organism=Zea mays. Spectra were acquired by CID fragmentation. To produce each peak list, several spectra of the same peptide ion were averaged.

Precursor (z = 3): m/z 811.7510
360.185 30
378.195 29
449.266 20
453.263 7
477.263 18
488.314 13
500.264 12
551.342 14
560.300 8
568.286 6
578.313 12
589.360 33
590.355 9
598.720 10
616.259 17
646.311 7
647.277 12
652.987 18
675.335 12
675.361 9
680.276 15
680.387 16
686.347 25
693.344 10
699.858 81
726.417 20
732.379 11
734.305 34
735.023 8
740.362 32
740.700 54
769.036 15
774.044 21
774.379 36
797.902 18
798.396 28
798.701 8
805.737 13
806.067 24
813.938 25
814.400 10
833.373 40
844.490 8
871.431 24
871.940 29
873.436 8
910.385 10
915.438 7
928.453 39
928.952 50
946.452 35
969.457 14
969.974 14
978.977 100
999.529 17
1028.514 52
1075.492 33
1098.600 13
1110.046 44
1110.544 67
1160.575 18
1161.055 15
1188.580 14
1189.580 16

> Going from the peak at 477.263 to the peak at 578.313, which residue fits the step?
The spacing of 101.050 matches threonine (T), whose residue mass is 101.048.

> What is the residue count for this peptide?
Length: 20 residues.

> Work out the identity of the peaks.
488.314 (y4), 589.360 (y5 +T), 726.417 (y6 +H), 999.529 (y8 +SW), 500.264 (y8++), 1098.600 (y9 +V), 732.379 (y12++ +DHL), 797.902 (y13++ +M), 871.431 (y14++ +F), 928.453 (y15++ +N), 978.977 (y16++ +T), 1028.514 (y17++ +V), 1110.046 (y18++ +Y), 740.362 (y18+++), 1160.575 (y19++ +T), 774.044 (y19+++), 378.195 (b3 +LTY), 477.263 (b4 +V), 578.313 (b5 +T), 969.974 (y16-H2O++), 360.185 (b3-H2O), 560.300 (b5-H2O), 675.335 (b6-NH3), 449.266 (a4), 805.737 (prec-H2O+++), 806.067 (prec-NH3+++), 590.355 (y5 13C), 740.700 (y18+++ 13C), 774.379 (y19+++ 13C), 798.396 (y13++ 13C), 871.940 (y14++ 13C), 928.952 (y15++ 13C), 1110.544 (y18++ 13C)

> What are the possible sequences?
LTYVTNFMDHLVSWHTVTLR (high, 99%)